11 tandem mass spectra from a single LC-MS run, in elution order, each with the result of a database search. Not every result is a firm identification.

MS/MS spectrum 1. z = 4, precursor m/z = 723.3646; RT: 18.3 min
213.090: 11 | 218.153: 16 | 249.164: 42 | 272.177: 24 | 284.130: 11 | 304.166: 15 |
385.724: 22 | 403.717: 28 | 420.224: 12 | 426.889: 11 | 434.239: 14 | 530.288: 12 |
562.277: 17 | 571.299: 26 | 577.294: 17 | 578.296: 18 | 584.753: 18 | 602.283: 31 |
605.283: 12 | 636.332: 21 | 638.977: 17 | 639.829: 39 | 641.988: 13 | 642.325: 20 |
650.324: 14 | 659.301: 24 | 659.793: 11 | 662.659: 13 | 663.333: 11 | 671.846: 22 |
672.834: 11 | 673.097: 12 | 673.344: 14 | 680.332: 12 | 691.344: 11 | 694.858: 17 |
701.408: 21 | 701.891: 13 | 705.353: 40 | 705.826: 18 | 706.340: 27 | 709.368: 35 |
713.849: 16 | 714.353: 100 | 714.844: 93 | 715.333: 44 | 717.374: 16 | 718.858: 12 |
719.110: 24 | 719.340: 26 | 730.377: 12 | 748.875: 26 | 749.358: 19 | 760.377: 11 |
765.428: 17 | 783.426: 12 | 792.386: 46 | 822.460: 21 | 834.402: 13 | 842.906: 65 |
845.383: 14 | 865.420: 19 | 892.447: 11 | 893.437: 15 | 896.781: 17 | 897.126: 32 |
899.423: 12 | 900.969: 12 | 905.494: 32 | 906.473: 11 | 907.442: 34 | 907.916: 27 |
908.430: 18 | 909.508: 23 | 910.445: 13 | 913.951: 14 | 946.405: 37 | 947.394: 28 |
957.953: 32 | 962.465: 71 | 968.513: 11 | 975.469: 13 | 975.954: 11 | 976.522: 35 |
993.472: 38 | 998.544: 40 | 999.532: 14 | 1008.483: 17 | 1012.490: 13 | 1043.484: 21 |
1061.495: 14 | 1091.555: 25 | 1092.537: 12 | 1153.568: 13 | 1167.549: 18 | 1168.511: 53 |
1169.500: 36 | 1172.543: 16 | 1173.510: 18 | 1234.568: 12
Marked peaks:
ion	m/z
y2 +PR	272.177
y7++	385.724
y11++	571.299
y12++ +H	639.829
y12+++	426.889
y13++ +M	705.353
y14++ +S	748.875
y15++ +S	792.386
y16++ +T	842.906
y16+++	562.277
y17++ +E	907.442
y17+++	605.283
y18++ +T	957.953
y18+++	638.977
y19++ +A	993.472
y19+++	662.659
y21++ +PV	1091.555
y26+++	896.781
b7	709.368
b8++ +P	403.717
b9 +V	905.494
b10 +A	976.522
y16-NH3++	834.402
b11-H2O++	530.288
precursor-H2O++++	718.858
precursor-NH3++++	719.110
Candidate peptides:
* DSPGRPVPVATETSSMHGANETPSGRPR	90%
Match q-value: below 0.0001

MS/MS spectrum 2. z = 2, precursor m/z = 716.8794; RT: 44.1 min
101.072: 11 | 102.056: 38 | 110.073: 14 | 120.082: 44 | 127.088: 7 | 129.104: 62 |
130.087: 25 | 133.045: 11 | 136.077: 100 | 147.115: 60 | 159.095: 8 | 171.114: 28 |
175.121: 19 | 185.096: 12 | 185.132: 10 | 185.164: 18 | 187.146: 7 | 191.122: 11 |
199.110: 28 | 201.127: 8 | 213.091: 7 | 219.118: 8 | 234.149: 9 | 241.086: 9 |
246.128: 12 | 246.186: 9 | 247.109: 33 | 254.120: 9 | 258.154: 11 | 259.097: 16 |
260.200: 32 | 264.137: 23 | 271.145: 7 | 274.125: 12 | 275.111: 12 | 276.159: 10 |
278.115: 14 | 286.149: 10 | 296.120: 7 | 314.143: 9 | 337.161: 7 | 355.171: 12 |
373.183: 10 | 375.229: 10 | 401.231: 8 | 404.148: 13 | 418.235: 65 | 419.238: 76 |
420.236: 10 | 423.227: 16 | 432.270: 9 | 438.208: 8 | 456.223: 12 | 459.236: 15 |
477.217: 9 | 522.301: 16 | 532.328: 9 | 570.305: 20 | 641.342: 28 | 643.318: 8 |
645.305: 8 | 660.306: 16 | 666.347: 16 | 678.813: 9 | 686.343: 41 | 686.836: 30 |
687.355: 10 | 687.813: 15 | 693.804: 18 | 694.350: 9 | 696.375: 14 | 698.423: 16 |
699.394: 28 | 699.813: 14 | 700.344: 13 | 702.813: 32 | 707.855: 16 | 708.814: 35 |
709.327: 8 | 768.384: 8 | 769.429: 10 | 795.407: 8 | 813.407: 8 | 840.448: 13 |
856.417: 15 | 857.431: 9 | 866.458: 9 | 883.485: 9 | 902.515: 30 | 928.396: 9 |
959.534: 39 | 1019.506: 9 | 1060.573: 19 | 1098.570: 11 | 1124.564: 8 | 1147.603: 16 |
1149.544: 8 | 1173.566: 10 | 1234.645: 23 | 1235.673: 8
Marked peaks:
ion	m/z
y1 +K	147.115
y2 +I	260.200
y3 +D	375.229
y4 +F	522.301
y8	902.515
y9 +G	959.534
y10 +T	1060.573
y11 +S	1147.603
y12 +S	1234.645
y13++ +P	666.347
b2 +TP	199.110
b3 +S	286.149
b4 +S	373.183
b12	1173.566
y1-H2O	129.104
y1-NH3	130.087
b4-H2O	355.171
a2	171.114
int. PSPVFD	643.318
imm(F)	120.082
Candidate peptides:
* TPSSTGPSPVFDIK	99%
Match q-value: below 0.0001

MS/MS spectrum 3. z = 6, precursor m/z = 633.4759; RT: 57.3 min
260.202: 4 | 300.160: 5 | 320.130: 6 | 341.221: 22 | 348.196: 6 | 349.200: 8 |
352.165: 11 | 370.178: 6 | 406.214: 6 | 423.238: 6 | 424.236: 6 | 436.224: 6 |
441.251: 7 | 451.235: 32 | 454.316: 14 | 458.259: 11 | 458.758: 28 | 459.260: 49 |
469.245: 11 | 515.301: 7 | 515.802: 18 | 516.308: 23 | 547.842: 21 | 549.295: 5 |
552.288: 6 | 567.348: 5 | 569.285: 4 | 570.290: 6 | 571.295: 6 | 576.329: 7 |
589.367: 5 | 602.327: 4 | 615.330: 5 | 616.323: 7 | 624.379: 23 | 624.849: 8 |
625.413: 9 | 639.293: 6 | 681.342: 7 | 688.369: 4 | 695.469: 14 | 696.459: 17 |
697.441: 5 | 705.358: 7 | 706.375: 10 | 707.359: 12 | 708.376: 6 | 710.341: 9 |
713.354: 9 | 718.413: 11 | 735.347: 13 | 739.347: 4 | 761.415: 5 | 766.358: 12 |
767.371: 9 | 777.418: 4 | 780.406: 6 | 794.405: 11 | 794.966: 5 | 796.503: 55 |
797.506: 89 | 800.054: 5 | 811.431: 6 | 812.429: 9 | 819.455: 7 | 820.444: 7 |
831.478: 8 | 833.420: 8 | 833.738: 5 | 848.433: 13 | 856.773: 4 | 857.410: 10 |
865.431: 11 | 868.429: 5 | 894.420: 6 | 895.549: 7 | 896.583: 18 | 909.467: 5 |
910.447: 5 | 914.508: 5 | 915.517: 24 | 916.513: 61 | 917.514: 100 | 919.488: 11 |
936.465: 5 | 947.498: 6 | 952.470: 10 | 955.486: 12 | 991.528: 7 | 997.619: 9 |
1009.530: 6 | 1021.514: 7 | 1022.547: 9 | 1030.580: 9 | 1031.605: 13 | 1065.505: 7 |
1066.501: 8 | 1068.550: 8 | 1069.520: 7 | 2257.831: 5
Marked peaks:
ion	m/z
y3 +PPK	341.221
y7	777.418
y17++	865.431
y19++ +SS	952.470
y21++ +PH	1069.520
y21+++	713.354
y23+++ +EM	800.054
b6	766.358
b8 +VA	936.465
b9 +E	1065.505
b9 iso1	1066.501
Candidate peptides:
* VKDEYMVAEYAVEMPHSSVGGSHLEDASGEIHPPK	90%
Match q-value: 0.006

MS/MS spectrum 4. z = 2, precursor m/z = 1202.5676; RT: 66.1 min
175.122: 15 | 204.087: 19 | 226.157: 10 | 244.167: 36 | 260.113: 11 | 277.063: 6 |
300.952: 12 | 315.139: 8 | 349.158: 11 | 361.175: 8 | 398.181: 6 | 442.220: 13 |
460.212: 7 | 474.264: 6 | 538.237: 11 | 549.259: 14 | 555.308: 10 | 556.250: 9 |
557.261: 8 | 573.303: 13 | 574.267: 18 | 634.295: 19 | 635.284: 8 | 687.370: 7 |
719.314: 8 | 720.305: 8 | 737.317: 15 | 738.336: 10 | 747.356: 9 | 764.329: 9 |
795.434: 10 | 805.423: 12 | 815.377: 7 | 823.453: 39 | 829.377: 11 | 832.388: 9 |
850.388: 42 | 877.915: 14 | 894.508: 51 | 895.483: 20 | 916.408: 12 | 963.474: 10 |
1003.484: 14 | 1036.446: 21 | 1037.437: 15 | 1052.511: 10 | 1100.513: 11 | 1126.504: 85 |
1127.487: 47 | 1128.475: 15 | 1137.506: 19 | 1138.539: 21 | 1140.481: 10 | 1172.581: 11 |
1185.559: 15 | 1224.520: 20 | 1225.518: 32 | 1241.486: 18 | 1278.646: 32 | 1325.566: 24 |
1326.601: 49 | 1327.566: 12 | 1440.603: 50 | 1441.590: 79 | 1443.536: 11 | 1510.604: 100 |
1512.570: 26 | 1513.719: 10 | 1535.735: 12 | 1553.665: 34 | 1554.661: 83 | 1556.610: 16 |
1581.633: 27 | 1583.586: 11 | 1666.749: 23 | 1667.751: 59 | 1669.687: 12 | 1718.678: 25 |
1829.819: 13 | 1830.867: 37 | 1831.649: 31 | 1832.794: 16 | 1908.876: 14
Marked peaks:
ion	m/z
y1 +R	175.122
y5	549.259
y10	1126.504
y11 +D	1241.486
y14 +PGD	1510.604
y15 +A	1581.633
y16 +H	1718.678
y17++ +L	916.408
b4	460.212
b5 +I	573.303
b7 +LH	823.453
b4-H2O	442.220
b7-H2O	805.423
Candidate peptides:
* VC[+57.0215]ISILHAPGDDPMGYESSAER	90%
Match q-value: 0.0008

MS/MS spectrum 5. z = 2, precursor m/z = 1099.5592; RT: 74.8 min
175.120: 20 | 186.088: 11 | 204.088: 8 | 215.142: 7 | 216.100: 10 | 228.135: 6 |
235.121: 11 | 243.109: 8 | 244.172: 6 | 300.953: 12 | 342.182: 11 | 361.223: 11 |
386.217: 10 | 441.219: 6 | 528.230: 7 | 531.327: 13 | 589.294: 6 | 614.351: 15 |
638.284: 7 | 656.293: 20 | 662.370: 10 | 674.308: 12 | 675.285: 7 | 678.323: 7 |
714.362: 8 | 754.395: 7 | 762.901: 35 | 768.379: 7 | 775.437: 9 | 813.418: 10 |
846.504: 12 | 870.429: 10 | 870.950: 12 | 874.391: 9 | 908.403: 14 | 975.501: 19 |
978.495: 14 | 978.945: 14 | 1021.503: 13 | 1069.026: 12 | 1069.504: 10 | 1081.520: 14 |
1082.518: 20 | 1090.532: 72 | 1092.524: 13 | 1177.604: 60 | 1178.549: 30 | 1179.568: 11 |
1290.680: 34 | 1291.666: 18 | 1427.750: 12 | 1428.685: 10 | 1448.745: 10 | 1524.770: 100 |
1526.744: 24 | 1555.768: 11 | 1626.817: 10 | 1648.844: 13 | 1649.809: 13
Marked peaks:
ion	m/z
y1 +R	175.120
y3 +SV	361.223
y5 +GL	531.327
y6 +M	662.370
y7 +L	775.437
y8 +A	846.504
y11 +SDE	1177.604
y11++	589.294
y12 +L	1290.680
y13 +H	1427.750
y13++	714.362
y14 +P	1524.770
y14++	762.901
y15++ +T	813.418
y16++ +N	870.429
y18++ +SE	978.495
b6	674.308
b8 +PH	908.403
b9 +L	1021.503
y14-NH3++	754.395
b6-H2O	656.293
a2	215.142
precursor-H2O++	1090.532
int. NT	216.100
int. PH	235.121
Candidate peptides:
* ELSENTPHLSDEALMGLSVR	99%
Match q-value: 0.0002

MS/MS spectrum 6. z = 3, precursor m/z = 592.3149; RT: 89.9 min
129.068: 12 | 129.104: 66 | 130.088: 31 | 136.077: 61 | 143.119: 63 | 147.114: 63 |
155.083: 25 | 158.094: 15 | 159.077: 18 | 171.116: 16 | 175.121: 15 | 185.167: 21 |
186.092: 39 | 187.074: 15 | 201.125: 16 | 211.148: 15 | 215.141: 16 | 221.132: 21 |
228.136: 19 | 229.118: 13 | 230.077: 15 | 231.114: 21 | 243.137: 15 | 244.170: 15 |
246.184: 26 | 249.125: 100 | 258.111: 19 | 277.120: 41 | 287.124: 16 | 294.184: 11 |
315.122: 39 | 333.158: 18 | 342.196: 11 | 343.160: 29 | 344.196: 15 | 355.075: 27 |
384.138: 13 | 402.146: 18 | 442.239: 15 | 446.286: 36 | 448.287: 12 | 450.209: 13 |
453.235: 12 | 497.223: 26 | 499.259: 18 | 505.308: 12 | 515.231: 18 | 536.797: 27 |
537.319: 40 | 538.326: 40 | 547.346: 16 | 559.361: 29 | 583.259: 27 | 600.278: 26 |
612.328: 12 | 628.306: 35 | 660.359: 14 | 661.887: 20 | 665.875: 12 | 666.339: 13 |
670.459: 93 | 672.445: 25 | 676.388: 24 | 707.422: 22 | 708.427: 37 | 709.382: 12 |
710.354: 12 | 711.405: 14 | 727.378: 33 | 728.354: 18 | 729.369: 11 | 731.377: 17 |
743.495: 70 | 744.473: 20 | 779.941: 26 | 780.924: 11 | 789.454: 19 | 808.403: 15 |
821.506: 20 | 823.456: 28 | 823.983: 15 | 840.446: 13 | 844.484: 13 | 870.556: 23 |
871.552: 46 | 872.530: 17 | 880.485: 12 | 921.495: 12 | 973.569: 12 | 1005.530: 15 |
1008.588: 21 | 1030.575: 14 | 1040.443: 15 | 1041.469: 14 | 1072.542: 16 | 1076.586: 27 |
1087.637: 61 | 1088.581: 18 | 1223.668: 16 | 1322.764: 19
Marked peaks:
ion	m/z
y1 +R	175.121
b5	612.328
b7 +EV	840.446
b12	1223.668
y1-NH3	158.094
Candidate peptides:
* QLLQEEVGAVGVETM[+15.9949]R	50%
* something unlisted	50%

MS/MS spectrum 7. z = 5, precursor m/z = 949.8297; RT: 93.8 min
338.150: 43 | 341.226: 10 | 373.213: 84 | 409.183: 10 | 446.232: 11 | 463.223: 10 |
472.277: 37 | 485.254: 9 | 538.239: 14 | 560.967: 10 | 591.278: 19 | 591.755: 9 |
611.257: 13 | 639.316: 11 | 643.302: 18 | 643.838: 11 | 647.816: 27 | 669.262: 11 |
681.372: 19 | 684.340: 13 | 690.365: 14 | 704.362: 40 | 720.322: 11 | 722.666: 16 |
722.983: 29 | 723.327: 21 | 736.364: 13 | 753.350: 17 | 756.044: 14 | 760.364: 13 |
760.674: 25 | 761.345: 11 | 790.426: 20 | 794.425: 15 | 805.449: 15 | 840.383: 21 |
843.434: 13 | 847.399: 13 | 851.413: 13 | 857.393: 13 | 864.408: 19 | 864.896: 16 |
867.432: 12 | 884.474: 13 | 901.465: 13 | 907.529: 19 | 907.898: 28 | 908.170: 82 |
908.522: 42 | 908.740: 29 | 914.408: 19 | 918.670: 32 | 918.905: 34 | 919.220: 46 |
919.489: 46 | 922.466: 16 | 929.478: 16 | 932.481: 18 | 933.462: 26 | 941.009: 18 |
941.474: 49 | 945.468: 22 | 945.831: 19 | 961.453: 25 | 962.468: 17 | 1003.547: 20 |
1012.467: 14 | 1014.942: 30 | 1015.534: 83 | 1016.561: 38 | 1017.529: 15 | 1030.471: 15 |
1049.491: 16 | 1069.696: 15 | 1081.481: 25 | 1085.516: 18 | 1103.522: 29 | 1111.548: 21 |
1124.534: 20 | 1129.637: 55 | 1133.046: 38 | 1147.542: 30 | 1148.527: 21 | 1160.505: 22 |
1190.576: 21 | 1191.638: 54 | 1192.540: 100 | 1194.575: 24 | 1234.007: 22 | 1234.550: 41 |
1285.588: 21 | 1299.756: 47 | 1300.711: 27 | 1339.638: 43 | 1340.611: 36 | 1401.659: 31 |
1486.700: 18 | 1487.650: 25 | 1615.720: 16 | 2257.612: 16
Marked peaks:
ion	m/z
y3 +PEK	373.213
y4 +V	472.277
y9	961.453
y10 +W	1147.542
y15++	864.408
y20++	1160.505
y21++ +F	1234.007
b3 +AHE	338.150
b4 +A	409.183
b5 +E	538.239
b6 +M	669.262
b17++	1014.942
Candidate peptides:
* AHEAEMWEVHFHPSNPEHLFTC[+57.0215]SEDGSLWHWDASTDVPEK	90%
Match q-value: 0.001

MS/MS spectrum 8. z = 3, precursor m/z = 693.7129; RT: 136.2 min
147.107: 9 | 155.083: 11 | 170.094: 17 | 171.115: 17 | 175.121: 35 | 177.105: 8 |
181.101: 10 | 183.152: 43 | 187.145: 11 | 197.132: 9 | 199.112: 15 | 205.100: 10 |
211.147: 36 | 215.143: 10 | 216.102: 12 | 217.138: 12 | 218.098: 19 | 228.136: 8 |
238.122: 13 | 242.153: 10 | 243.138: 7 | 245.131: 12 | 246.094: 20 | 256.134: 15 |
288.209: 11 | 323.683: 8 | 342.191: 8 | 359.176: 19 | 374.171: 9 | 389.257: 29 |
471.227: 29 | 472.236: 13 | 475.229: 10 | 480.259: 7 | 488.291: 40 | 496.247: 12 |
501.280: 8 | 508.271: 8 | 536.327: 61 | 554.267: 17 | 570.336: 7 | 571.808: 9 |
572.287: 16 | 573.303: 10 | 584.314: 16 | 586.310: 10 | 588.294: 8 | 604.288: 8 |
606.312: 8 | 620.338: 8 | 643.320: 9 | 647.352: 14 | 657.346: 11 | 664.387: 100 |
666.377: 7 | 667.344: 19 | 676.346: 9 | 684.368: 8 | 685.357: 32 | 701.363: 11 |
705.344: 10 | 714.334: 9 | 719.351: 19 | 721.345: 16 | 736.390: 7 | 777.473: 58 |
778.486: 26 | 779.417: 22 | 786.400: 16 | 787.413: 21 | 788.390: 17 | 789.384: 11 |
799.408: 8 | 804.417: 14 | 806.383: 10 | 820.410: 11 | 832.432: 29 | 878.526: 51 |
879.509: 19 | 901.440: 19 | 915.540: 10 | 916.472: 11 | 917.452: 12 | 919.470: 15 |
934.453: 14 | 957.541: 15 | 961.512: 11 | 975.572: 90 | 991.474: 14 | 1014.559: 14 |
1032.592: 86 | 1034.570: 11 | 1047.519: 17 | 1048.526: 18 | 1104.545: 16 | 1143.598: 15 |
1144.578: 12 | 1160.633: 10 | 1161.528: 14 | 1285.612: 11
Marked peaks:
ion	m/z
y1 +R	175.121
y2 +L	288.209
y3 +T	389.257
y4 +F	536.327
y5 +Q	664.387
y6 +L	777.473
y7 +T	878.526
y8 +P	975.572
y8++	488.291
y9 +G	1032.592
y10 +Q	1160.633
b2 +LP	211.147
b5 +PFE	584.314
b6 +T	685.357
b7 +F	832.432
b8 +S	919.470
b9 +Q	1047.519
b10 +G	1104.545
y5-NH3	647.352
y5-H2O++	323.683
y14-NH3++	804.417
b6-H2O	667.344
b8-H2O	901.440
b12-NH3	1285.612
a2	183.152
int. GP	155.083
int. PT-CO	171.115
int. PT-H2O	181.101
int. TL-CO	187.145
int. TL-H2O	197.132
int. PT	199.112
int. TL	215.143
int. SQ	216.102
int. PF-CO	217.138
int. GPT-H2O	238.122
int. LQ	242.153
int. PF	245.131
int. GPT	256.134
int. PPFE	471.227
int. PPFETF	719.351
b9 iso1	1048.526
Candidate peptides:
* LPPFETFSQGPTLQFTLR	99%
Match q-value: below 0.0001

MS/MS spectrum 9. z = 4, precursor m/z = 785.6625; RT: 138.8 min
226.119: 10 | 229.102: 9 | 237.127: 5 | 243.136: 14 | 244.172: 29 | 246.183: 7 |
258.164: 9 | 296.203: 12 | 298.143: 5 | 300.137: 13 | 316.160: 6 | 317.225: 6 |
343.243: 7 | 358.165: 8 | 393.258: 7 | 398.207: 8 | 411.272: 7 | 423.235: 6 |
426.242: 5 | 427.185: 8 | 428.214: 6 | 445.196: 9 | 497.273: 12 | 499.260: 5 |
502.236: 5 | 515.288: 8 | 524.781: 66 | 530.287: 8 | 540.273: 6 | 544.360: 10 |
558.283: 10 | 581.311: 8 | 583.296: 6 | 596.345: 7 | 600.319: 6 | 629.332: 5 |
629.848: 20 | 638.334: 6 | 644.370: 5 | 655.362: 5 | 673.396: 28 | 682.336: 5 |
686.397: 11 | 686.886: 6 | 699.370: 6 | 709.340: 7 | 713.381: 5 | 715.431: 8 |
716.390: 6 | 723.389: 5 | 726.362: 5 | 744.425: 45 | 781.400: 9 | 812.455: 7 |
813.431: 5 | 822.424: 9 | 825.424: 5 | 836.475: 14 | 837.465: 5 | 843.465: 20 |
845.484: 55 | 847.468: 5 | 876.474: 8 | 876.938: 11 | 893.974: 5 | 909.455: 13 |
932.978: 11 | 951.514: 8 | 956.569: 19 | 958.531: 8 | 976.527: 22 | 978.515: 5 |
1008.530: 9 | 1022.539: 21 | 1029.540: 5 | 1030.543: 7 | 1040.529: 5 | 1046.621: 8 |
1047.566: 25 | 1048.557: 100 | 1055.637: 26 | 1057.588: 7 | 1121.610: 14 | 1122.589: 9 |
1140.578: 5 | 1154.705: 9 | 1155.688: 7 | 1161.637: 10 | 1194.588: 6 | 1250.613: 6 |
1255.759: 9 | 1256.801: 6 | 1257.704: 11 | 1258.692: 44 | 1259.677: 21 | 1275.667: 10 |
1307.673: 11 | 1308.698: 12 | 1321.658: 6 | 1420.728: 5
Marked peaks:
ion	m/z
y2 +VK	246.183
y3 +A	317.225
y5 +NL	544.360
y6 +E	673.396
y7 +A	744.425
y8 +T	845.484
y8++	423.235
y9 +M	976.527
y10 +A	1047.566
y12 +PM	1275.667
y12++	638.334
b2 +LE	243.136
b3 +D	358.165
b4 +S	445.196
b5 +L	558.283
b16++	932.978
y9-H2O	958.531
y10-H2O	1029.540
y10-NH3	1030.543
y10-H2O++	515.288
y12-H2O++	629.332
y19-NH3++	1040.529
y21-NH3++	1140.578
b4-H2O	427.185
b5-H2O	540.273
b6-H2O	726.362
b7-H2O	825.424
a5	530.287
precursor-NH3++++	781.400
int. DSLW	502.236
Candidate peptides:
* LEDSLWVSLTDQHVQLPMAMTAENLAVK	90%
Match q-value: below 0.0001

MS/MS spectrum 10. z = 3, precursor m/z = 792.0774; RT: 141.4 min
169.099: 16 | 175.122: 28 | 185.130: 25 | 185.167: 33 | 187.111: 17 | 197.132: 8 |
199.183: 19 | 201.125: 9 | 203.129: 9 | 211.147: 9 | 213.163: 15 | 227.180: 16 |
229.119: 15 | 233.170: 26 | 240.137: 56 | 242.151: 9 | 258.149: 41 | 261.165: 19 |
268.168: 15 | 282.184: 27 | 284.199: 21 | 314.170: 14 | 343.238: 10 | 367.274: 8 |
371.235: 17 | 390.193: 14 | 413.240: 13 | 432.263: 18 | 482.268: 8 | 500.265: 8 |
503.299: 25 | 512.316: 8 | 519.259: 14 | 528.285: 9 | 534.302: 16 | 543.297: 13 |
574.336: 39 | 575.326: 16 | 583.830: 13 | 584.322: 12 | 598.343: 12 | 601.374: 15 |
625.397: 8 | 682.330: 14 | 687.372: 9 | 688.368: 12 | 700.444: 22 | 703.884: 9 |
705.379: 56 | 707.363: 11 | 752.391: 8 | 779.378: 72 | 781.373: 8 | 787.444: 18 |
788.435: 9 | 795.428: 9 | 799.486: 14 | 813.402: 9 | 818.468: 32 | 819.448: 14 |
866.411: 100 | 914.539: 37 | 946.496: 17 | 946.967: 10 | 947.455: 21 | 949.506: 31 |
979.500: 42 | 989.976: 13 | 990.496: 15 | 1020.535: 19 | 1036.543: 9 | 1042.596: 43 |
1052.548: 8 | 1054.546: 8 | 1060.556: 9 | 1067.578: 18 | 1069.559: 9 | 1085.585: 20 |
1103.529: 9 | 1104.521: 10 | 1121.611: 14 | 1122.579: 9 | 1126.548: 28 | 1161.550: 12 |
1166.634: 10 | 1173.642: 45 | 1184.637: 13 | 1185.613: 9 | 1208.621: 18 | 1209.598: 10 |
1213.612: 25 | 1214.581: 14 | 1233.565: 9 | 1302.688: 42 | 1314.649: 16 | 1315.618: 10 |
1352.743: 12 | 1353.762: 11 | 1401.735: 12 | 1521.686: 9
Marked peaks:
ion	m/z
y1 +R	175.122
y4 +TQD	519.259
y5 +Y	682.330
y6 +P	779.378
y6++	390.193
y7 +S	866.411
y8 +I	979.500
y10 +SF	1213.612
y11 +T	1314.649
b2 +LF	261.165
b7	688.368
b8 +V	787.444
b10 +C[+57.0215]I	1060.556
a2	233.170
int. AGL	242.151
Candidate peptides:
* LFADAGLVC[+57.0215]ITSFISPYTQDR	99%
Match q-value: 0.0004

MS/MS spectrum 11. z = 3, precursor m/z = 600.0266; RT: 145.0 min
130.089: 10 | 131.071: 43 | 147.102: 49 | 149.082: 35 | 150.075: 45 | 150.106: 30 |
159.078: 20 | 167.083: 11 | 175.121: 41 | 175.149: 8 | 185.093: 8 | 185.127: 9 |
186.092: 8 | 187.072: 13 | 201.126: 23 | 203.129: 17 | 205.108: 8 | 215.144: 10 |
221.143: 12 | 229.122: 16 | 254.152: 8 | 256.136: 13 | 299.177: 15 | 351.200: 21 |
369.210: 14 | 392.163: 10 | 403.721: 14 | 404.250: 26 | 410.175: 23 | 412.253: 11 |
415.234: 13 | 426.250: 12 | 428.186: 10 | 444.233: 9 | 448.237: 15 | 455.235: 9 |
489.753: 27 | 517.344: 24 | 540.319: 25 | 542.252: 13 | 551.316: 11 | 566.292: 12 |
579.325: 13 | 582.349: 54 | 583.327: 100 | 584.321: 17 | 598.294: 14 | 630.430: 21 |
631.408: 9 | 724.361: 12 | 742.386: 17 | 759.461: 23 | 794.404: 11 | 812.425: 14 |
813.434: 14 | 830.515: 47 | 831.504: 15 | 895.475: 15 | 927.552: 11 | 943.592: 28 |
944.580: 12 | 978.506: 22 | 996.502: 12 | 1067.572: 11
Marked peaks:
ion	m/z
y4	404.250
y5 +L	517.344
y6 +L	630.430
y7 +E	759.461
y8 +A	830.515
y9 +L	943.592
b2 +GE	187.072
b8	742.386
y1-NH3	130.089
b8-H2O	724.361
a2	159.078
Candidate peptides:
* GESVQGALILAELLSAVK	90%
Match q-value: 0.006

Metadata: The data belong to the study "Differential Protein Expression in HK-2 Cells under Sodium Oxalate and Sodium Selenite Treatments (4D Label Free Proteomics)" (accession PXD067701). Origin (species): Homo sapiens. The sample: strain: HK-2; material: cells; treatment: sodium oxalate. Proteins were cut into peptides with trypsin. The instrument in this experiment was Q Exactive; ions were fragmented by HCD.